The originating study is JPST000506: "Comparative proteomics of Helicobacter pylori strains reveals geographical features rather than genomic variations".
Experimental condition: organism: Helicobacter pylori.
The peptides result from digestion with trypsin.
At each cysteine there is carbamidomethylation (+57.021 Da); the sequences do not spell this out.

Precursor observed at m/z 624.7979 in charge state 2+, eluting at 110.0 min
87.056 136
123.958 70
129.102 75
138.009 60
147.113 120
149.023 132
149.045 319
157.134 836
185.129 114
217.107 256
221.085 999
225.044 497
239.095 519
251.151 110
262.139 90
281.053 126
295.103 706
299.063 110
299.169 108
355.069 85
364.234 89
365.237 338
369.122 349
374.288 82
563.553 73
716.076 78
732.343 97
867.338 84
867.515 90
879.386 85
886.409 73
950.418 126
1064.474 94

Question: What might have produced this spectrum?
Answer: ALNAM(+15.99)QDNLDK
Probability correct: 0.95

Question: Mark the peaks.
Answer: a2 (157.134), imm N (87.056), y8 (950.418), y1 (147.113), b2 (185.129), b3 (299.169), y6 (732.343), y9 (1064.474), y2 (262.139), y7 (879.386), y1-H2O (129.102)

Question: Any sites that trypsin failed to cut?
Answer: Zero missed sites.

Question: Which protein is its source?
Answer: LapA family protein (AM496_05400, A0ABD4B5L0, Helicobacter pylori), residues 209 to 219 (shared; other genes: 12).

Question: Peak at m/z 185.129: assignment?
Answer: Peak at m/z 185.129, assigned b2: the first 2 residues (AL), charge 1+.